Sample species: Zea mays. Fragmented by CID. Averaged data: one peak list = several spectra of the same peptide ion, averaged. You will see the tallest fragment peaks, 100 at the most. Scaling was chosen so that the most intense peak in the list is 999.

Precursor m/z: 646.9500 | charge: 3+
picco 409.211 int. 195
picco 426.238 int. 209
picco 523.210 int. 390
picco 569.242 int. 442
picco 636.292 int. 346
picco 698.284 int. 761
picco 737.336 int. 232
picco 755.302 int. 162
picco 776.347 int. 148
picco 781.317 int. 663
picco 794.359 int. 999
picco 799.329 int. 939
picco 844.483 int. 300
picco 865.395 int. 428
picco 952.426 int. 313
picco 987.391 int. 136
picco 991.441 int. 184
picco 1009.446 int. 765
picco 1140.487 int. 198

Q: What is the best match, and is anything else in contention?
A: HLSAC[+57.0215]ETMGSAGTIC[+57.0215]TDK
ID confidence: high

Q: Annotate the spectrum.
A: y4+ (523.210), y5+ +I (636.292), y6+ +T (737.336), y7+ +G (794.359), y8+ +A (865.395), y9+ +S (952.426), y10+ +G (1009.446), y11+ +M (1140.487), b4+ (409.211), b5+ +C[+57.0215] (569.242), b6+ +E (698.284), b7+ +T (799.329), b9+ +MG (987.391), y7-H2O+ (776.347), y10-H2O+ (991.441), b7-H2O+ (781.317)

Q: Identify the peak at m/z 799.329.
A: For m/z 799.329, the assignment is b7+: the first 7 residues (HLSACET), charge 1+.

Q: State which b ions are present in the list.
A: b4, b5, b6, b7 and b9.

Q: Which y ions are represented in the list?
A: y4, y5, y6, y7, y8, y9, y10 and y11.

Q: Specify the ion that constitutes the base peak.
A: Ion y7+ is the peak at m/z 794.359: the last 7 residues (GTICTDK), charge 1+.